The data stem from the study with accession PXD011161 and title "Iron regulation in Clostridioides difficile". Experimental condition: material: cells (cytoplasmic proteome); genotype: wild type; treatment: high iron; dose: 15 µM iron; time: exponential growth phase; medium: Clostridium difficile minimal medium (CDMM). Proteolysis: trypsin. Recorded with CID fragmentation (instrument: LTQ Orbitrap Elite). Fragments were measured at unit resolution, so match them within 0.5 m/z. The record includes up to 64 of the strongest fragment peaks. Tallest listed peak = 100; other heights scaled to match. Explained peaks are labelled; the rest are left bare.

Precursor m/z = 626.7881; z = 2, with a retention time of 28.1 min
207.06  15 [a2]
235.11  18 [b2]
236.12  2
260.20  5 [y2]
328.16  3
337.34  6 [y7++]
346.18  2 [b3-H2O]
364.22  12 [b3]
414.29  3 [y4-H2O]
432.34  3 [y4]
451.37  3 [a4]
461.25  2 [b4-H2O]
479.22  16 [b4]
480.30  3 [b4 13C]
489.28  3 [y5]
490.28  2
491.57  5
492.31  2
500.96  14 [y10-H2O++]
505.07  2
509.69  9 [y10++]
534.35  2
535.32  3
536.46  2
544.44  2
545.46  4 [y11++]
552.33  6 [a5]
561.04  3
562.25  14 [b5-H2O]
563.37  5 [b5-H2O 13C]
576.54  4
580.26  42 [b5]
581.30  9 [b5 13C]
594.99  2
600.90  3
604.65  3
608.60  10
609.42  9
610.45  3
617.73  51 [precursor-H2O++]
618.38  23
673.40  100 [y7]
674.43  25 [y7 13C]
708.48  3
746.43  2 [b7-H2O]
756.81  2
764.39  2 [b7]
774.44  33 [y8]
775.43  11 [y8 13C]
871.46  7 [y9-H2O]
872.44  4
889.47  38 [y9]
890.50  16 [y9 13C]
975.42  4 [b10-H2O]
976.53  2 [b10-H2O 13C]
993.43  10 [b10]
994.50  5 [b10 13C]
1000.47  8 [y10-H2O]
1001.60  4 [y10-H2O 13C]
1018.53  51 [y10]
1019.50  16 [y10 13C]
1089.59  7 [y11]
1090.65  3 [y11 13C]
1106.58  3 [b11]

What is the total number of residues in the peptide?
Residues: 12.

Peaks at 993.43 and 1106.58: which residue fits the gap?
For a gap of 113.15, the match is leucine or isoleucine (L/I), with residue mass 113.08.

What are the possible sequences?
YAEDTPSGGDIK 99%

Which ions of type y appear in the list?
y2, y4, y5, y7, y8, y9, y10 and y11.

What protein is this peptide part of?
Calcium-binding adhesion protein (SAMEA1402399_00753, A0AB74Q8X4), residues 1073 to 1084 (not unique: other genes encoding it, 4).